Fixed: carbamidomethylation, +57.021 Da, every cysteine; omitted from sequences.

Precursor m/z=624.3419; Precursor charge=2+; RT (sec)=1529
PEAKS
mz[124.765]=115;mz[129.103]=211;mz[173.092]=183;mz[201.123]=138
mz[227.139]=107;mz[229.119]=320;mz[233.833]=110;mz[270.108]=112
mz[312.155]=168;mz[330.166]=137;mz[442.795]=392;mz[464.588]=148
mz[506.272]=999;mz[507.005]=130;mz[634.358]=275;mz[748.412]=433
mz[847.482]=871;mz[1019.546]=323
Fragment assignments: 173.092 TA internal; 201.123 a2; 229.119 b2; 312.155 b3-18; 330.166 b3; 506.272 y4; 634.358 y5; 748.412 y6; 847.482 y7; 1019.546 y9
Likeliest peptide: IDTAVNKPAYR (confidence 99%)
Modifications: none
Theoretical neutral mass: 1246.6670 Da
Protein: Extracellular solute-binding protein (HMPREF9195_01129, A0AA87NQK7)
Protein positions: 269-279
Precursor neutral mass: 1246.669 Da
Order not shown by the fragments: I1-D2, P8-R11

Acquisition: Sample conditions: material: cell pellet. Proteolysis: trypsin. Data acquired on Q Exactive.